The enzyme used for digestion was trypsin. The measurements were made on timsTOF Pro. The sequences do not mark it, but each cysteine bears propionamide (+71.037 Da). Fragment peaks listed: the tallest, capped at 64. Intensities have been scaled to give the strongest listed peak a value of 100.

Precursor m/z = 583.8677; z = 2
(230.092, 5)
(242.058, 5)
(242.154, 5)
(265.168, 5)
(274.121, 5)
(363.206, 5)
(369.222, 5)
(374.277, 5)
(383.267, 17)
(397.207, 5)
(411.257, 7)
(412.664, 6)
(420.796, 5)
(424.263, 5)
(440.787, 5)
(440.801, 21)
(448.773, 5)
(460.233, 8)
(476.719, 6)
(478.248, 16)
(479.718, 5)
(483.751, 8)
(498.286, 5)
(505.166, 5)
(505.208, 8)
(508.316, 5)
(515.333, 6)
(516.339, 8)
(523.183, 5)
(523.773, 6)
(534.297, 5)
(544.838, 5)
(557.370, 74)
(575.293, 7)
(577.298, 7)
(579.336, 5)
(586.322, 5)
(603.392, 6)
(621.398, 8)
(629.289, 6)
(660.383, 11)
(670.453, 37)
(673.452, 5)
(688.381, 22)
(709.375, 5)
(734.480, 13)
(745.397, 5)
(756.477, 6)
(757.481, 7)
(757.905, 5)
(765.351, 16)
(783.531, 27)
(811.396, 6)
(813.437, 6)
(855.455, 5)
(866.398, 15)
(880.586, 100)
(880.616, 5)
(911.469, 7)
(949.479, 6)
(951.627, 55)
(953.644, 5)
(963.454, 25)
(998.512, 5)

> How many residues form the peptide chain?
Number of residues: 11.

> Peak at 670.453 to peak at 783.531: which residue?
Taking the difference yields 113.078, in agreement with leucine or isoleucine (L/I), residue mass 113.084.

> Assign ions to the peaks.
y8 880.59
y5 557.37
y9 951.63
y6 670.45
y7 783.53
y8^2 440.80
y7-H2O^2 383.27
int. PLLPSL 621.40
int. PLLPS 508.32

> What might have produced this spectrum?
SQAPLLPSLLK
P(correct): 99%

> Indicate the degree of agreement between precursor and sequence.
+11.8 ppm, based on a calculated m/z of 583.8608.

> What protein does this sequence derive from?
Hamartin (TSC1, Q92574), residues 108 to 118.

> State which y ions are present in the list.
y5, y6, y7, y8 and y9.

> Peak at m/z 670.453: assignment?
The ion y6 accounts for m/z 670.453: the last 6 residues (LPSLLK), charge 1+.